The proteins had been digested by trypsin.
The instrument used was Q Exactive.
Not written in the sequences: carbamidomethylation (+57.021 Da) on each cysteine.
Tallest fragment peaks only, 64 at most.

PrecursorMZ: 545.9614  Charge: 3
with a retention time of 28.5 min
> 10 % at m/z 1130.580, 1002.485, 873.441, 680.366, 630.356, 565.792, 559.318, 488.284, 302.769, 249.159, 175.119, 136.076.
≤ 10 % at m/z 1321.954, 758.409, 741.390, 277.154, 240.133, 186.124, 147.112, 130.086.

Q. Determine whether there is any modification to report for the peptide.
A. None to report.

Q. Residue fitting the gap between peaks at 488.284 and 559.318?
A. Difference 71.034, in line with alanine (A) (residue mass 71.037).

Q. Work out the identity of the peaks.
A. 175.119 y1, 488.284 y4, 559.318 y5, 630.356 y6, 758.409 y7, 873.441 y8, 1002.485 y9, 1130.580 y10, 565.792 y10^2, 680.366 y12^2, 277.154 b2, 741.390 y7-NH3, 249.159 a2, 136.076 imm Y

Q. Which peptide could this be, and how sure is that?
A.
1. LYTKKEDQAAALER (0.99)

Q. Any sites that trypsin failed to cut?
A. Count: 2. Location: after K4 and K5.

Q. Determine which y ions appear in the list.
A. y1, y4, y5, y6, y7, y8, y9, y10 and y12.

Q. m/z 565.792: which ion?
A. m/z 565.792: y10^2, the last 10 residues (KEDQAAALER), charge 2+.